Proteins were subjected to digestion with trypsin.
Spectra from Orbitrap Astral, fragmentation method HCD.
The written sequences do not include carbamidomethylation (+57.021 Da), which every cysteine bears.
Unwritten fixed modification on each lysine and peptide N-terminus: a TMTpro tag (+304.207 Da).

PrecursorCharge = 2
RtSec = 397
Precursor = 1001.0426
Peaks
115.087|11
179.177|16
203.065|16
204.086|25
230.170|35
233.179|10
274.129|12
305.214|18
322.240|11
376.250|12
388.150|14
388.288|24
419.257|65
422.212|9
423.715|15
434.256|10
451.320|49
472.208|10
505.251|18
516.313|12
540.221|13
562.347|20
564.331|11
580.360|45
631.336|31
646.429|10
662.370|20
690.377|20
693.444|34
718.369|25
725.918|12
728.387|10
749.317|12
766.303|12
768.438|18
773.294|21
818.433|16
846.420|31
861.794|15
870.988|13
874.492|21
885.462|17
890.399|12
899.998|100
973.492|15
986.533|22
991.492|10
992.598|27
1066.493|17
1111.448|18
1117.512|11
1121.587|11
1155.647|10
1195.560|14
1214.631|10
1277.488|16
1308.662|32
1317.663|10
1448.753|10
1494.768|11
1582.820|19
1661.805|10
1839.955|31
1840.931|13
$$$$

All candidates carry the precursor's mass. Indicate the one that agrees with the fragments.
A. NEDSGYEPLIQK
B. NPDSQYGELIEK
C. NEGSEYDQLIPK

Candidate B: NPDSQYGELIEK. Per candidate, the matched b and y ions number 3 for A, 14 for B and 3 for C.

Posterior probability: 99%
Explained peaks:
451.320,y1
580.360,y2
693.444,y3
992.598,y6
1155.647,y7
1582.820,y11
419.257,b1
516.313,b2
631.336,b3
718.369,b4
846.420,b5
1066.493,b7
1195.560,b8
1308.662,b9
562.347,y2-H2O
991.492,b6-H2O
690.377,a4
818.433,a5
305.214,intact tag